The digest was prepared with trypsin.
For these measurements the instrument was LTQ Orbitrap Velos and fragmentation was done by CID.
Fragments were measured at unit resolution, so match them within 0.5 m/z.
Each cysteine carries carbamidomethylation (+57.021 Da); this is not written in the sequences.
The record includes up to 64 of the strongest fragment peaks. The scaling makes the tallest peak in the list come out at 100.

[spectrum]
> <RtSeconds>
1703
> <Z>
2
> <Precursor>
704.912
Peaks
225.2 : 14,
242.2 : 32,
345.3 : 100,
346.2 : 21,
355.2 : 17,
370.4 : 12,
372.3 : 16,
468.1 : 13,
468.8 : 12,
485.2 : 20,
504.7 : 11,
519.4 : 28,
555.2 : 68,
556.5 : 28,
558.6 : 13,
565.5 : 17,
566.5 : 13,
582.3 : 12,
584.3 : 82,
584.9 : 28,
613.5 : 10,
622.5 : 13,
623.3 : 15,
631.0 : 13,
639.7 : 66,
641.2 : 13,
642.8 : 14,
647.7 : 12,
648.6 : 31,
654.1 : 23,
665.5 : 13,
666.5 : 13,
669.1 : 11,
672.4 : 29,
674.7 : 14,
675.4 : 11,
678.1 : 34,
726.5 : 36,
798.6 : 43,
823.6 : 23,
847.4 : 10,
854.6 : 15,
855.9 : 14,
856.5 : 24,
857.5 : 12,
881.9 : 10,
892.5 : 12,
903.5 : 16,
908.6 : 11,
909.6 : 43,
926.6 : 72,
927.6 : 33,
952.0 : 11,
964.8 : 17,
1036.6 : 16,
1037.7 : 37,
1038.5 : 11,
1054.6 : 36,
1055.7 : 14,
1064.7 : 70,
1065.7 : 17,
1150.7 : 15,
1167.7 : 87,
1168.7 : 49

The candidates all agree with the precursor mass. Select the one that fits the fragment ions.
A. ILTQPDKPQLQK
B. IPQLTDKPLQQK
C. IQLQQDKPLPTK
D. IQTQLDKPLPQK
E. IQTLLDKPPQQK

C, IQLQQDKPLPTK.

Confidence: 0.99
Identified fragments:
- y3, 345.3
- y10, 1167.7
- y10^2, 584.3
- y8, 926.6
- b9, 1064.7
- y5, 555.2
- y10+i, 1168.7
- y7, 798.6
- b6, 726.5
- y9, 1054.6
- y8+i, 927.6
- b2, 242.2
- y11^2, 648.6
- b3, 355.2
- b9+i, 1065.7
- b7, 854.6
- b2-NH3, 225.2
- y9+i, 1055.7
- y6-H2O, 665.5
- y8-H2O, 908.6